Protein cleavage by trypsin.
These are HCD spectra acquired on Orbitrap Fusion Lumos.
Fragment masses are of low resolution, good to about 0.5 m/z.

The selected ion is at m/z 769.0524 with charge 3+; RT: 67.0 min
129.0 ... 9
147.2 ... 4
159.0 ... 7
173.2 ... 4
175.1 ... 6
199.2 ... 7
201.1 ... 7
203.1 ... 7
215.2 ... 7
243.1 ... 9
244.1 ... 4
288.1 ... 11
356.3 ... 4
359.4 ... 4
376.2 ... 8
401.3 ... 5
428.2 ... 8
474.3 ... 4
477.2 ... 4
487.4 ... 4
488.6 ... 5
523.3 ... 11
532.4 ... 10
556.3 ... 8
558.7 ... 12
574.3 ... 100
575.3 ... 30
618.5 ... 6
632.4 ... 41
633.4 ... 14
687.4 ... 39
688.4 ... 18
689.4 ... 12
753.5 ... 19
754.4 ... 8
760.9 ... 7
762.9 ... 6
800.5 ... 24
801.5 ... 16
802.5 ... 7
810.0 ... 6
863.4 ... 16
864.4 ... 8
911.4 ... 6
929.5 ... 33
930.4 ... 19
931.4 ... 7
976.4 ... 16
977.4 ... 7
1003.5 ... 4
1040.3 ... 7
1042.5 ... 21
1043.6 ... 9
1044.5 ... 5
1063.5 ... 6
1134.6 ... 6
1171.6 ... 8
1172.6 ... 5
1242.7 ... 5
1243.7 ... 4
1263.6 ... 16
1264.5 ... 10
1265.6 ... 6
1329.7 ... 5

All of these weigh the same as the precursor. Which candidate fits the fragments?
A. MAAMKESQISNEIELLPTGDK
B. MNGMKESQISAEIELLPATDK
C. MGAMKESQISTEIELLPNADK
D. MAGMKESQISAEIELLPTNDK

MAGMKESQISAEIELLPTNDK, choice D. Matched ions (b and y): 2 for A, 1 for B, 9 for C and 22 for D.

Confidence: almost certain, 99%
Interpreted peaks:
mz,ion
129.0,y1-H2O
147.2,y1
175.1,a2
203.1,b2
243.1,b3-NH3
376.2,y3
477.2,y4
523.3,b10-H2O 2+
532.4,b10 2+
556.3,y5-H2O
558.7,b11-H2O 2+
574.3,y5
575.3,y5 iso1
632.4,b12 2+
687.4,y6
688.4,y6 iso1
753.5,b14 2+
800.5,y7
801.5,y7 iso1
810.0,b15 2+
863.4,b8
864.4,b8 iso1
911.4,y8-H2O
929.5,y8
930.4,y8 iso1
976.4,b9
977.4,b9 iso1
1042.5,y9
1043.6,y9 iso1
1063.5,b10
1134.6,b11
1171.6,y10
1172.6,y10 iso1
1242.7,y11
1243.7,y11 iso1
1263.6,b12
1264.5,b12 iso1
1329.7,y12